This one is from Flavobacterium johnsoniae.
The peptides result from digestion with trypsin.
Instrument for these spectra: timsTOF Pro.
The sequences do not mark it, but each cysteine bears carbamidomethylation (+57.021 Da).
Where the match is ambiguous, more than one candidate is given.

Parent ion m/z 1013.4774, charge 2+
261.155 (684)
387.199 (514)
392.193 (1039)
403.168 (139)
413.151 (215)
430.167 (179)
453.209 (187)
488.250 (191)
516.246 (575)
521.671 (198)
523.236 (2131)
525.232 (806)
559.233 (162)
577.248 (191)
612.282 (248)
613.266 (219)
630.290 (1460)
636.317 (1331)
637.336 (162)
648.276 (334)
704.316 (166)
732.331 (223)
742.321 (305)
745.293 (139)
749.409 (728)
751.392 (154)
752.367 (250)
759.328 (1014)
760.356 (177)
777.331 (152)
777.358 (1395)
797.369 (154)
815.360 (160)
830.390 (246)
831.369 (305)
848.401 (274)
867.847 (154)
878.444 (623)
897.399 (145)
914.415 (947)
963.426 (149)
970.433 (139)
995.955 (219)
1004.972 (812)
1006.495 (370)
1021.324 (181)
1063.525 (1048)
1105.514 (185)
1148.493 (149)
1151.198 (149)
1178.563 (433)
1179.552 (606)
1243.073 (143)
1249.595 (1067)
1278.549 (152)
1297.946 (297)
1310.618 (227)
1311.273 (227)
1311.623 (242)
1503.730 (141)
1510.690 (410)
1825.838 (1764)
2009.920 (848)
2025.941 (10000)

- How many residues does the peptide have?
  18 residues in total.

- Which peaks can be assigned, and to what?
    261.16 y3 +GGK
  392.19 y4 +M
  523.24 y5 +M
  636.32 y6 +I
  749.41 y7 +L
  878.44 y8 +E
  1006.50 y9 +Q
  1063.53 y10 +G
  1178.56 y11 +D
  1249.60 y12 +A
  1510.69 y14 +NF
  1825.84 y16 +WE
  387.20 b3 +SIW
  516.25 b4 +E
  630.29 b5 +N
  777.36 b6 +F
  848.40 b7 +A
  963.43 b8 +D
  1148.49 b10 +GQ
  1503.73 b13 +ELI
  612.28 b5-H2O
  613.27 b5-NH3
  830.39 b7-H2O
  831.37 b7-NH3
  488.25 a4
  1004.97 parent-NH3++
  2025.94 parent

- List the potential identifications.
  1) SIWENFADGQELIMMGGK [high, 99%]